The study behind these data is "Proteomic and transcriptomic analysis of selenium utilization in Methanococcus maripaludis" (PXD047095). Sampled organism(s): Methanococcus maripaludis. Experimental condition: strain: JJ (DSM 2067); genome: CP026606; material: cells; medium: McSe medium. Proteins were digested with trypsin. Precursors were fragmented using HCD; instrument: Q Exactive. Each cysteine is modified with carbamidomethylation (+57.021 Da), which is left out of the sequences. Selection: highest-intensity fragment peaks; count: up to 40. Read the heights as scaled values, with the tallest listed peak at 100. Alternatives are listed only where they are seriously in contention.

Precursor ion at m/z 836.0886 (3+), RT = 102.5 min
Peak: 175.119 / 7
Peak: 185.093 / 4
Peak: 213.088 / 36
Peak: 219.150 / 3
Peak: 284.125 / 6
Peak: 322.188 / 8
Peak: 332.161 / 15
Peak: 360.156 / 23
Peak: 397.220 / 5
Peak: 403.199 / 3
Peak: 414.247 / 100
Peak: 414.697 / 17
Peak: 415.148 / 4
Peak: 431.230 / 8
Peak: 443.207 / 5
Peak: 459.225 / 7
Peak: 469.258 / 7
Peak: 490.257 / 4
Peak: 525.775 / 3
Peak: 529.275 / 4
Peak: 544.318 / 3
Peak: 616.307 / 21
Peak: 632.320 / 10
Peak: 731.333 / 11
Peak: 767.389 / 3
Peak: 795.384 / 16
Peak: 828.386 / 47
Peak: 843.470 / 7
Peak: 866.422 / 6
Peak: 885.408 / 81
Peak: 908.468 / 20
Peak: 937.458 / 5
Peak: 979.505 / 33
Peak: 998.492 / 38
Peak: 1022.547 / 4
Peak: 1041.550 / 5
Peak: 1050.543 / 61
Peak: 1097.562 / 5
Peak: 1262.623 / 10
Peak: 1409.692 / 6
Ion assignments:
y1 +R 175.119
y4 +PAA 414.247
y5 +D 529.275
y6 +S 616.307
y7 +D 731.333
y8 +P 828.386
y8^2+ 414.697
y9 +G 885.408
y9^2+ 443.207
y10 +L 998.492
y11 +V 1097.562
b3 +ALH 322.188
b4 +F 469.258
b5 +Y 632.320
b6 +Y 795.384
b7 +L 908.468
b8 +A 979.505
b8^2+ 490.257
b9 +A 1050.543
b9^2+ 525.775
b11 +PD 1262.623
b12 +F 1409.692
y4-17 397.220
a6 767.389
a9 1022.547
internal PD-28 185.093
internal PD 213.088
internal APD 284.125
internal PDF 360.156
internal PDSD 415.148
internal PDFV 459.225
Rank 1: ALHFYYLAAPDFVLGPDSDPAAR
Probability correct: 99%
Monoisotopic mass: 2505.2329 Da; Error: +4.4 ppm; Intensity explained: 92%; Backbone bonds with an ion: 17 of 22; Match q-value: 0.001